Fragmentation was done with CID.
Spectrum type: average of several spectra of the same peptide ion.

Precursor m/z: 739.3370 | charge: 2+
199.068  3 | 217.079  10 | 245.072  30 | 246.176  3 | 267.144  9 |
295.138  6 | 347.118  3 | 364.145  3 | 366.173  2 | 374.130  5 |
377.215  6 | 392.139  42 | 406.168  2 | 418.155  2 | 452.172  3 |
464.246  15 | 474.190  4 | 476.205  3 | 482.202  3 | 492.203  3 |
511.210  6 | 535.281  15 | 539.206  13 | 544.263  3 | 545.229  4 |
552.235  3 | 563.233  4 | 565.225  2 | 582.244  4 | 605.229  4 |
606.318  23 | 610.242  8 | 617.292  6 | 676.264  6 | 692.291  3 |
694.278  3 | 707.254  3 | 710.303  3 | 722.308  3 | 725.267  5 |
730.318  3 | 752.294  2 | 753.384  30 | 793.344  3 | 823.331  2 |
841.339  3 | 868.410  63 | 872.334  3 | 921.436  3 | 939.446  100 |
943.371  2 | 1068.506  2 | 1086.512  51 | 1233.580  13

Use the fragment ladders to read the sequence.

For the precursor at m/z 739.3370 in charge state 2+, the neutral mass is 1476.659 Da.

y ladder, starting at 19.018 for water plus a proton, read from the C-terminus:
y2 246.176: +227.158 = perhaps A + R, or K + V (order unknown)
y3 377.215: +131.039 = M
y4 464.246: +87.031 = S
y5 535.281: +71.035 = A
y6 606.318: +71.037 = A
y7 753.384: +147.066 = F
y8 868.410: +115.026 = D
y9 939.446: +71.036 = A
y10 1086.512: +147.066 = F
y11 1233.580: +147.068 = F
Step from the last y ion to MH+: 244.09 = perhaps D + E, or M(+15.99) + P (order unknown)

For the b series, read from the N-terminus and start from a proton (1.007):
b2 245.072: +244.065 = perhaps D + E (order unknown)
b3 392.139: +147.067 = F
b4 539.206: +147.067 = F
b5 610.242: +71.036 = A
b6 725.267: +115.025 = D
b7 872.334: +147.067 = F
b8 943.371: +71.037 = A

Sequence with mass gaps: [244.065 Da]FFADFAASM[227.158 Da].

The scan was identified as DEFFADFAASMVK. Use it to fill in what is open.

244.065 Da is DE, whose residues add up to 244.070.
227.158 Da is VK, whose residues add up to 227.163.
Calculated mass 1476.660 Da; observed 1476.659 Da.

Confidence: confident, 99%
Annotated peaks: a2 217.079, b2 245.072, y2 246.176, int(FF-CO) 267.144, int(FF) 295.138, a3 364.145, int(FFA) 366.173, b3-H2O 374.130, y3 377.215, b3 392.139, y4 464.246, a4 511.210, y5 535.281, b4 539.206, a5 582.244, y6 606.318, b5 610.242, y11(2+) 617.292, b6-H2O 707.254, b6 725.267, parent-H2O(2+) 730.318, y7 753.384, y8 868.410, b7 872.334, y9-H2O 921.436, y9 939.446, b8 943.371, y10-H2O 1068.506, y10 1086.512, y11 1233.580